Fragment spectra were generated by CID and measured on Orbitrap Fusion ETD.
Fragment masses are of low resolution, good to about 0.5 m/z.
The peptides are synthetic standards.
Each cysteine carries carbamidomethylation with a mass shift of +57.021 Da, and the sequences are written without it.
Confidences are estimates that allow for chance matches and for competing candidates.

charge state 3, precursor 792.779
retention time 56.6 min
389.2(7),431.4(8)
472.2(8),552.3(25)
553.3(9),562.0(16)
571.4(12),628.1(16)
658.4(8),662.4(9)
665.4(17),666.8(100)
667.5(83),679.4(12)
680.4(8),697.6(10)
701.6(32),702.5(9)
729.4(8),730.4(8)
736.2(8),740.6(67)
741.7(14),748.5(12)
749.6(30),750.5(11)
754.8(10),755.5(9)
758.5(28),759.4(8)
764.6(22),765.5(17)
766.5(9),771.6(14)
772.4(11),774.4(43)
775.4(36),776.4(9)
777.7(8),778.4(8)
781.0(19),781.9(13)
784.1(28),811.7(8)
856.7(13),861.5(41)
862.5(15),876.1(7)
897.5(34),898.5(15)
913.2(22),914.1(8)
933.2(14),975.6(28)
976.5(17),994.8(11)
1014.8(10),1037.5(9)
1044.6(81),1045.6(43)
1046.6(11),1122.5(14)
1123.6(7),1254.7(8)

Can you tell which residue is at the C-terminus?
R (arginine).

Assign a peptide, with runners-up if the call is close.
{"VSLFHTVIFPLM(+15.99)NPVIYTLR": "99%"}

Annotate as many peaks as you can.
y3 (389.2); y4 (552.3); y5 (665.4); y6 (764.6); y7 (861.5); y7 2+ (431.4); y8 (975.6); y9 (1122.5); y9 2+ (562.0); y11 2+ (666.8); y12 2+ (740.6); b8 (897.5); b9 (1044.6); b10 2+ (571.4); b11 (1254.7); b11 2+ (628.1); b12 2+ (701.6); b13 2+ (758.5); b15 2+ (856.7); b16 2+ (913.2); b17 2+ (994.8); y4 M+1 (553.3); y7 M+1 (862.5); b8 M+1 (898.5); y8 M+1 (976.5); b9 M+1 (1045.6)

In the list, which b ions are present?
b8, b9, b10, b11, b12, b13, b15, b16 and b17.

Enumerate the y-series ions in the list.
y3, y4, y5, y6, y7, y8, y9, y11 and y12.

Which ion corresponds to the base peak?
m/z 666.8 is y11 2+: the last 11 residues (PLMNPVIYTLR), charge 2+.

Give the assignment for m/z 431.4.
The ion at m/z 431.4 is y7 2+, corresponding to the last 7 residues (PVIYTLR), charge 2+.